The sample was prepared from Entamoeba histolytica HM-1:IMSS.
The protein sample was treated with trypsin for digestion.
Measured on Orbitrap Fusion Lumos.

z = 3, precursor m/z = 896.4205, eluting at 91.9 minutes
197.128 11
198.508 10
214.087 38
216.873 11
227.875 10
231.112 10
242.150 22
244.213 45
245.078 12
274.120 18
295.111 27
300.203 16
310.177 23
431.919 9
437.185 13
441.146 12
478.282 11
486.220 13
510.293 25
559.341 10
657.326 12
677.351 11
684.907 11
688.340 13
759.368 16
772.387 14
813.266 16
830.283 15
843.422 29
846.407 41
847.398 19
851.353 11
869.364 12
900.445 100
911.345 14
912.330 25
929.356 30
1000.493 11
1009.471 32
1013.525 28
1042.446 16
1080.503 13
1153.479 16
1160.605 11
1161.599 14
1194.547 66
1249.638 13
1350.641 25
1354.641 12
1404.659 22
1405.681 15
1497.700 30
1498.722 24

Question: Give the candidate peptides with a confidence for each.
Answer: QNDENGDGVLQLDEFLGAFDSIYK
Match confidence: 0.99
Alternatives: nothing close

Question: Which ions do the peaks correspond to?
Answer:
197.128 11 ?
198.508 10 ?
214.087 38 ?
216.873 11 ?
227.875 10 ?
231.112 10 ?
242.150 22 internal LGA
244.213 45 ?
245.078 12 ?
274.120 18 ?
295.111 27 ?
300.203 16 ?
310.177 23 y2
431.919 9 ?
437.185 13 ?
441.146 12 ?
478.282 11 ?
486.220 13 internal QLDE
510.293 25 y4
559.341 10 ?
657.326 12 ?
677.351 11 ?
684.907 11 ?
688.340 13 ?
759.368 16 y13++
772.387 14 y6
813.266 16 b8-NH3
830.283 15 b8
843.422 29 y7
846.407 41 ?
847.398 19 ?
851.353 11 ?
869.364 12 ?
900.445 100 y8
911.345 14 b9-H2O
912.330 25 b9-NH3
929.356 30 b9
1000.493 11 ?
1009.471 32 ?
1013.525 28 y9
1042.446 16 b10
1080.503 13 ?
1153.479 16 b11-NH3
1160.605 11 y10
1161.599 14 y10 isotope
1194.547 66 ?
1249.638 13 ?
1350.641 25 ?
1354.641 12 ?
1404.659 22 y12
1405.681 15 ?
1497.700 30 ?
1498.722 24 ?

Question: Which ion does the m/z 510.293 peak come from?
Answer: m/z 510.293 is y4: the last 4 residues (SIYK), charge 1+.